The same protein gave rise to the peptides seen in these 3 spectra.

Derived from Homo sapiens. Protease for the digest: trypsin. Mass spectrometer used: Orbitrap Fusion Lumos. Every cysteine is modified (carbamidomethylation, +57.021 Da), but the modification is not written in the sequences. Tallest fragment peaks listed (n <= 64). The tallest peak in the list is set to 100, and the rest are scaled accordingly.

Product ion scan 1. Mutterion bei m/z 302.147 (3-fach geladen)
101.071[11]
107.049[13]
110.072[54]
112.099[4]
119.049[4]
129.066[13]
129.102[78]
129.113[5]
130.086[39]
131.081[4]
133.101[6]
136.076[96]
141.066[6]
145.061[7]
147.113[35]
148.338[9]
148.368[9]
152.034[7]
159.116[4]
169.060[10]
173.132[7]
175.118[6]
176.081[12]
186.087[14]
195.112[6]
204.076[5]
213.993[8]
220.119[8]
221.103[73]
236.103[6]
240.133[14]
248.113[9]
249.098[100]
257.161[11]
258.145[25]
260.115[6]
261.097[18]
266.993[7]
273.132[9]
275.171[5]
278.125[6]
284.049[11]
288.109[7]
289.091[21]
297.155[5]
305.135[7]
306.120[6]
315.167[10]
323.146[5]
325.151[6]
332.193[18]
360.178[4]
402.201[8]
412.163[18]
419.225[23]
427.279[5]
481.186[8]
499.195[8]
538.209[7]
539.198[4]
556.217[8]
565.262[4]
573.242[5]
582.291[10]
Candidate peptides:
1. GQHYSGQK	99%
Fragment annotation: 147.113: y(1); 275.171: y(2); 332.193: y(3); 419.225: y(4); 582.291: y(5); 360.178: y(6)^2; 186.087: b(2); 323.146: b(3); 573.242: b(5); 129.102: y(1)-H2O; 130.086: y(1)-NH3; 257.161: y(2)-H2O; 258.145: y(2)-NH3; 315.167: y(3)-NH3; 402.201: y(4)-NH3; 565.262: y(5)-NH3; 169.060: b(2)-NH3; 305.135: b(3)-H2O; 306.120: b(3)-NH3; 556.217: b(5)-NH3; 101.071: imm Q; 110.072: imm H; 136.076: imm Y

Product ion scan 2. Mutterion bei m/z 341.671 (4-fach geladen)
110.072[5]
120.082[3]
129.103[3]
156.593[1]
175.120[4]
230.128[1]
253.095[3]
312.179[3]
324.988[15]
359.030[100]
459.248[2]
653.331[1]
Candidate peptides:
1. DHDKSKGHFHR	99%
Fragment annotation: 175.120: y(1); 312.179: y(2); 156.593: y(2)^2; 459.248: y(3); 230.128: y(3)^2; 653.331: y(5); 253.095: b(2); 110.072: imm H; 120.082: imm F

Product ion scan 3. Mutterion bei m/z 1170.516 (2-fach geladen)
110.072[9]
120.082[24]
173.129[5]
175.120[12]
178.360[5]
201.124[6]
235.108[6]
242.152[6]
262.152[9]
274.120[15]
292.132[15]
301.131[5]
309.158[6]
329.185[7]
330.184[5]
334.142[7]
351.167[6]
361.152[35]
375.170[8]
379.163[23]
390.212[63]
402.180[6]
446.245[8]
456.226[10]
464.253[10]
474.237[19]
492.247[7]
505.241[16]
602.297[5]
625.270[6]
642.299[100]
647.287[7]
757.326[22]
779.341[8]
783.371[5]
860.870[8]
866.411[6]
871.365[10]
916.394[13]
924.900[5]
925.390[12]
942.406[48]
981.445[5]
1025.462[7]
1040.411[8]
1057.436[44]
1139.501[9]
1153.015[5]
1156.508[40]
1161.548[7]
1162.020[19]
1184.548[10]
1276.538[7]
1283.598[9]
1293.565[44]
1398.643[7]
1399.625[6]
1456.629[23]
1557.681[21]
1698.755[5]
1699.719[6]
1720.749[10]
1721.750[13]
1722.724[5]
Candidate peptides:
1. GSFSIQYTYHVDANDHDQSR	99%
Fragment annotation: 175.120: y(1); 262.152: y(2); 390.212: y(3); 505.241: y(4); 642.299: y(5); 757.326: y(6); 871.365: y(7); 942.406: y(8); 1057.436: y(9); 1156.508: y(10); 1293.565: y(11); 647.287: y(11)^2; 1456.629: y(12); 1557.681: y(13); 779.341: y(13)^2; 1720.749: y(14); 860.870: y(14)^2; 924.900: y(15)^2; 981.445: y(16)^2; 292.132: b(3); 379.163: b(4); 492.247: b(5); 783.371: b(7); 1184.548: b(10); 1283.598: b(11); 1398.643: b(12); 1698.755: b(15); 625.270: y(5)-NH3; 925.390: y(8)-NH3; 1040.411: y(9)-NH3; 1276.538: y(11)-NH3; 916.394: y(15)-NH3^2; 274.120: b(3)-H2O; 361.152: b(4)-H2O; 474.237: b(5)-H2O; 602.297: b(6)-H2O; 866.411: b(8)-H2O; 351.167: a(4); 464.253: a(5); 1162.020: p-NH3^2; 173.129: internal-SI-CO; 201.124: internal-SI; 235.108: internal-SF; 242.152: internal-IQ; 301.131: internal-YH; 329.185: internal-SIQ; 402.180: internal-TYH; 110.072: imm H; 120.082: imm F; 1721.750: y(14) 13C

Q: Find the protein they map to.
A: Semenogelin-1 (SEMG1, P04279).

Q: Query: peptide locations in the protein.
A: GQHYSGQK (45-52), GSFSIQYTYHVDANDHDQSR (61-80), DHDKSKGHFHR (115-125).

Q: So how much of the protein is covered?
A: 8%, that is 39 of 462 residues.